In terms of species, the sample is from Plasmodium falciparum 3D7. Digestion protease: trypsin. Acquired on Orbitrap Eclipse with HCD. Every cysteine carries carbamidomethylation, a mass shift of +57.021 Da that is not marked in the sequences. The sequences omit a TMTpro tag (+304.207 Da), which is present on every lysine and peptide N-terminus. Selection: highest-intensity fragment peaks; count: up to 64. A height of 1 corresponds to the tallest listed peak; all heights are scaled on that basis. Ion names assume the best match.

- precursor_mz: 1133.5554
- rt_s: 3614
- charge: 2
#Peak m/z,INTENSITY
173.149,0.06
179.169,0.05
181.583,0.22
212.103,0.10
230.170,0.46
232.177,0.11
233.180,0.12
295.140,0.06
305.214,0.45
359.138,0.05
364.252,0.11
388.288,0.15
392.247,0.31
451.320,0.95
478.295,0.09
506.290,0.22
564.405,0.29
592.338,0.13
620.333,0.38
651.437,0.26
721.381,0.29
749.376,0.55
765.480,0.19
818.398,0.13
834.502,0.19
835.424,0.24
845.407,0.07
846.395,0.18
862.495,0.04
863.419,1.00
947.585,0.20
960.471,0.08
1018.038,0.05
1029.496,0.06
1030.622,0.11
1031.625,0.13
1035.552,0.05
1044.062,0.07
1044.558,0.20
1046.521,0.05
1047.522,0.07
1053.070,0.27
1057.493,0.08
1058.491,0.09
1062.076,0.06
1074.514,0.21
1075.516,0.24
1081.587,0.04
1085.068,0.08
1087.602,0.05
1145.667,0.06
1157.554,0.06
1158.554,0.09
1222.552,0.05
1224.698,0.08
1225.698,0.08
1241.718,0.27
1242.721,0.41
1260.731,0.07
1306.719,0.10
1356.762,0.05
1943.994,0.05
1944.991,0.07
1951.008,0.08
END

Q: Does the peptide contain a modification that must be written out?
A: Yes, this peptide has oxidation on M8 and phosphorylation on S10.

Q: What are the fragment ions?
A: 212.10 [internal NP] | 305.21 [whole tag] | 359.14 [internal PNM(+15.99)] | 364.25 [a1] | 392.25 [b1] | 451.32 [y1] | 478.30 [a2] | 506.29 [b2] | 564.41 [y2] | 592.34 [a3] | 620.33 [b3] | 651.44 [y3] | 721.38 [a4] | 749.38 [b4] | 765.48 [y4] | 834.50 [y5-H3PO4] | 835.42 [a5] | 845.41 [b5-H2O] | 846.40 [b5-NH3] | 863.42 [b5] | 947.59 [y6-H3PO4] | 960.47 [b6] | 1046.52 [a7] | 1047.52 [a7 isotope] | 1057.49 [b7-NH3] | 1058.49 [b7-NH3 isotope] | 1074.51 [b7] | 1075.52 [b7 isotope] | 1157.55 [b8-CH4SO]

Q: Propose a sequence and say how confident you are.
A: SNNENPNM(+15.99)LS(+79.97)NSLK (prob. 0.99)